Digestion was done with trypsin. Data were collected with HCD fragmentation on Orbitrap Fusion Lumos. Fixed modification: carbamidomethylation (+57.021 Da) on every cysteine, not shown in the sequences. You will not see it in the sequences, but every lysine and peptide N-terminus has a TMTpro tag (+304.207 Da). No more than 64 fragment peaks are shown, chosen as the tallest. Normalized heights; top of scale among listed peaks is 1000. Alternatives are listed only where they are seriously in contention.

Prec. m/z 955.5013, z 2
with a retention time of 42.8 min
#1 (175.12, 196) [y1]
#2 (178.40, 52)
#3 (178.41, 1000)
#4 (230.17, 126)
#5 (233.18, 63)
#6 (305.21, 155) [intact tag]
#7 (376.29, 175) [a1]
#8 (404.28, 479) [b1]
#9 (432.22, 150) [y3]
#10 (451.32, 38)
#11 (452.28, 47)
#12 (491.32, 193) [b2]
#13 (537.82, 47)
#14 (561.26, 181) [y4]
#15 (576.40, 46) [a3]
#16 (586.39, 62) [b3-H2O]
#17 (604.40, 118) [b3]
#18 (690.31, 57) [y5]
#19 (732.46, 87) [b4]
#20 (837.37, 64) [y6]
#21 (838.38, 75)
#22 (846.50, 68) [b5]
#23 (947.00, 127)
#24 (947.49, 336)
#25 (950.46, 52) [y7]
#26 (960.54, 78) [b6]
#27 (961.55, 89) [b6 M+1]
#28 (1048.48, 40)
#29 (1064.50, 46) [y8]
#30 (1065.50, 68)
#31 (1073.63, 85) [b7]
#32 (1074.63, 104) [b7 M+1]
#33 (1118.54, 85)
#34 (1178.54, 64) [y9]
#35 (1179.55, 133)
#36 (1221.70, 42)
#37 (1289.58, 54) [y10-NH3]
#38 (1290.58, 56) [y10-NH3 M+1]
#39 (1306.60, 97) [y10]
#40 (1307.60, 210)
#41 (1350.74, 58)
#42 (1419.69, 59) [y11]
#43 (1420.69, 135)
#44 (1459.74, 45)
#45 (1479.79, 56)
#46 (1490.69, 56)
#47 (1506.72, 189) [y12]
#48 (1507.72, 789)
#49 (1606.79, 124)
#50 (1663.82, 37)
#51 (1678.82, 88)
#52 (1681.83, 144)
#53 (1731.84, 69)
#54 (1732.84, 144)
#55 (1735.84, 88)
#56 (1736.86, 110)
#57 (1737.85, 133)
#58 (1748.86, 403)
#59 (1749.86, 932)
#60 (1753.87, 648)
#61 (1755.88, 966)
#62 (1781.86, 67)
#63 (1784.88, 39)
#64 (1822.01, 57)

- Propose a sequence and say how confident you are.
  VSIQNNLFEEQER
Reliability: 99%

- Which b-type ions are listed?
  b1, b2, b3, b4, b5, b6 and b7.

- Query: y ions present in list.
  y1, y3, y4, y5, y6, y7, y8, y9, y10, y11 and y12.

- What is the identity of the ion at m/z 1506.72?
  The ion y12 accounts for m/z 1506.72: the last 12 residues (SIQNNLFEEQER), charge 1+.